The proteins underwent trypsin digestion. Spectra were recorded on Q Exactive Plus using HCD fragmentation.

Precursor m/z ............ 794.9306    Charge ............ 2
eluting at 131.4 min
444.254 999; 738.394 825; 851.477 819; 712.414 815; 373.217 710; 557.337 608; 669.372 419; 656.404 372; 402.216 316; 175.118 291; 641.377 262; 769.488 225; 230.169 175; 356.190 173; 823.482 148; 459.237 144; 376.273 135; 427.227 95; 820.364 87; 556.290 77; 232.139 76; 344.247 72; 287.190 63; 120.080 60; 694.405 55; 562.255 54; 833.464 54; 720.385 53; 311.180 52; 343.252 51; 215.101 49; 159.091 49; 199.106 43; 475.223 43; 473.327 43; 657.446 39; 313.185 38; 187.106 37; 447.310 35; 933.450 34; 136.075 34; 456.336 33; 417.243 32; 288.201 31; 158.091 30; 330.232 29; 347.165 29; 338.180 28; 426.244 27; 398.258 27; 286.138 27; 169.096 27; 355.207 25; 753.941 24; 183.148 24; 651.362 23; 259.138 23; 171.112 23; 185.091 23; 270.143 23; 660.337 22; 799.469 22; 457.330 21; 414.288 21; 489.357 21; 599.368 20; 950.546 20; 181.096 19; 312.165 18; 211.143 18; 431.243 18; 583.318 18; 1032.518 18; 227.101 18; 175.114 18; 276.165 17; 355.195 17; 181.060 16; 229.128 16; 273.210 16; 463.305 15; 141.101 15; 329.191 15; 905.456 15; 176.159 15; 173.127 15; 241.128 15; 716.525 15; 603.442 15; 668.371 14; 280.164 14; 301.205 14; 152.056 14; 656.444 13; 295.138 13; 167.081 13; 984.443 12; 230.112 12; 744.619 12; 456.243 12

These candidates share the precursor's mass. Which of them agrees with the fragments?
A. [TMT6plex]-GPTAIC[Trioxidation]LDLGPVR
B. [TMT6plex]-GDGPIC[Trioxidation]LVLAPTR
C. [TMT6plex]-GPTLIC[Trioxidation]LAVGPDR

Option: B; peptide: [TMT6plex]-GDGPIC[Trioxidation]LVLAPTR. The number of matched b and y ions is 2 for A, 15 for B and 2 for C.

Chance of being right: 90%
What each peak is: 175.12 = y1+ | 276.17 = y2+ | 373.22 = y3+ | 444.25 = y4+ | 557.34 = y5+ | 656.40 = y6+ | 769.49 = y7+ | 287.19 = b1+ | 402.22 = b2+ | 459.24 = b3+ | 556.29 = b4+ | 669.37 = b5+ | 820.36 = b6+ | 933.45 = b7+ | 1032.52 = b8+ | 158.09 = y1-NH3+ | 259.14 = y2-NH3+ | 355.21 = y3-H2O+ | 356.19 = y3-NH3+ | 426.24 = y4-H2O+ | 427.23 = y4-NH3+ | 651.36 = b5-H2O+ | 431.24 = a3+ | 641.38 = a5+ | 905.46 = a7+ | 141.10 = int. AP-CO | 169.10 = int. AP | 171.11 = int. PT-CO | 181.10 = int. PT-H2O | 183.15 = int. PI-CO | 199.11 = int. PT | 211.14 = int. PI | 270.14 = int. APT | 230.17 = intact tag